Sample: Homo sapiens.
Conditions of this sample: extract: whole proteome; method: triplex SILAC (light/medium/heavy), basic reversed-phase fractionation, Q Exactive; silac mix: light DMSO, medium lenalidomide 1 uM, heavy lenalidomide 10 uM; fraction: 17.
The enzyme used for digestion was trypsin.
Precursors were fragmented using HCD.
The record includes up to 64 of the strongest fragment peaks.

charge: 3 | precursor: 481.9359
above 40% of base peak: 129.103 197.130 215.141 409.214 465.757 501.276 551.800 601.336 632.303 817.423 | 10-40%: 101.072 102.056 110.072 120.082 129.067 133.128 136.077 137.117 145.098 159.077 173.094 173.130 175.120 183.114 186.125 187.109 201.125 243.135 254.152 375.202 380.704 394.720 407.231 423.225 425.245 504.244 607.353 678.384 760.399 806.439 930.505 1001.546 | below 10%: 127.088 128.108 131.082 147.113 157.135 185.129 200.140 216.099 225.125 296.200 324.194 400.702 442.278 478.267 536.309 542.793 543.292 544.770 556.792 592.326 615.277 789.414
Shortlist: {"EIVTALGKQEAER": "confident, 99%"}
Chemical formula: C61H106N18O22; Calculated mass: 1442.7729 Da; Matched intensity: 67%; Cleavages seen: 10 of 12; Organism: Homo sapiens; Order not fixed by the main ion series: E1-I2, A11-E12
Peaks accounted for:
175.120 → y1
375.202 → y3
504.244 → y4
632.303 → y5
760.399 → y6
380.704 → y6^2
817.423 → y7
409.214 → y7^2
930.505 → y8
465.757 → y8^2
1001.546 → y9
501.276 → y9^2
551.800 → y10^2
601.336 → y11^2
243.135 → b2
615.277 → y5-17
400.702 → y7-17^2
542.793 → y10-18^2
543.292 → y10-17^2
592.326 → y11-18^2
225.125 → b2-18
324.194 → b3-18
425.245 → b4-18
102.056 → a1
215.141 → a2
145.098 → int. TA-28
157.135 → int. AL-28
173.094 → int. TA
173.130 → int. VT-28
183.114 → int. VT-18
185.129 → int. AL
186.125 → int. GK
201.125 → int. VT
101.072 → imm Q